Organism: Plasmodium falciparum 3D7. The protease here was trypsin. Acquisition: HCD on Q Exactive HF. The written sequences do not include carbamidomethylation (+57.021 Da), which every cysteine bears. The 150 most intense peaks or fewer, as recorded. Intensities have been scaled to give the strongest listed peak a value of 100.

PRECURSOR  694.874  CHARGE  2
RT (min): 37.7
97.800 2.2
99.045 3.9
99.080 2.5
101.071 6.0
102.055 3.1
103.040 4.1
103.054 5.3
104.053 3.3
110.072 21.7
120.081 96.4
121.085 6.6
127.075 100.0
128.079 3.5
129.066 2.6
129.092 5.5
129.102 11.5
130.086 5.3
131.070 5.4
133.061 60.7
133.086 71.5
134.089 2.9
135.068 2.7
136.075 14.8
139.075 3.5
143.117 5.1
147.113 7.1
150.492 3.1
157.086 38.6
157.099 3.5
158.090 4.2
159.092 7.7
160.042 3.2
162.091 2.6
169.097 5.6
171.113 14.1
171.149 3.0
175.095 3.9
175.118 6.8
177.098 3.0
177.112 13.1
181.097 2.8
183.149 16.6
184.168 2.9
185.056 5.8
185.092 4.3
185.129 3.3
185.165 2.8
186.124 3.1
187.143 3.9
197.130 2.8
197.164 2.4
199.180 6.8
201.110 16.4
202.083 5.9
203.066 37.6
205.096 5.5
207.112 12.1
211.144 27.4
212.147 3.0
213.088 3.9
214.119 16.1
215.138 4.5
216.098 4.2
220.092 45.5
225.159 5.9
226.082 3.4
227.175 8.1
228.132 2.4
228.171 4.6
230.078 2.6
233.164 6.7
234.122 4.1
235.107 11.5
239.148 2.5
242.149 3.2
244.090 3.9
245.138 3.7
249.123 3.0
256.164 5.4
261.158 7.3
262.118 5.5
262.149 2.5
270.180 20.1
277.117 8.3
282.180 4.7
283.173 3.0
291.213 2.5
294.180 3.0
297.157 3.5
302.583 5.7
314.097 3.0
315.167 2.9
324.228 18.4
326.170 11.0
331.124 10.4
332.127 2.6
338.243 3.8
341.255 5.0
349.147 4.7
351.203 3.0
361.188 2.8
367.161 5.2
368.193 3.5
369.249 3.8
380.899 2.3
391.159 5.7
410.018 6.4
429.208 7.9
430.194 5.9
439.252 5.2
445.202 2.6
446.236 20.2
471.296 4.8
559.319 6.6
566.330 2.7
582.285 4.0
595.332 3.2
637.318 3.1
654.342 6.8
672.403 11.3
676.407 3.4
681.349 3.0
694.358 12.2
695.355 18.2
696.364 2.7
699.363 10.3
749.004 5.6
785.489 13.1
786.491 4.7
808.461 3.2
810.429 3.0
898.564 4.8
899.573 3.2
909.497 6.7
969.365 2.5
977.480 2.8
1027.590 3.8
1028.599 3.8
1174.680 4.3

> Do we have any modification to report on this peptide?
None to report.

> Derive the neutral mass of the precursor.
Applying (m/z − 1.00728) × 2 yields 1387.733 Da.

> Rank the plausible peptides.
IGVVSQDPLLFSN
Est. probability: 99%

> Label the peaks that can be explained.
imm. Q 101.071
imm. F 120.081
imm. F 13C 121.085
y1 133.061
a2 143.117
b2 171.113
y2-H2O 202.083
y2-NH3 203.066
y2 220.092
GVV internal 256.164
b3 270.180
VSQ-H2O internal 297.157
VSQ internal 315.167
PLL internal 324.228
DPL internal 326.170
SQD internal 331.124
SQD internal 13C 332.127
a4 341.255
y3-H2O 349.147
y3 367.161
b4 369.249
VSQD internal 430.194
DPLL internal 439.252
PLLF internal 471.296
b6-H2O 566.330
b7-H2O 681.349
b7 699.363
b9 909.497

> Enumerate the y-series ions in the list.
y1, y2 and y3.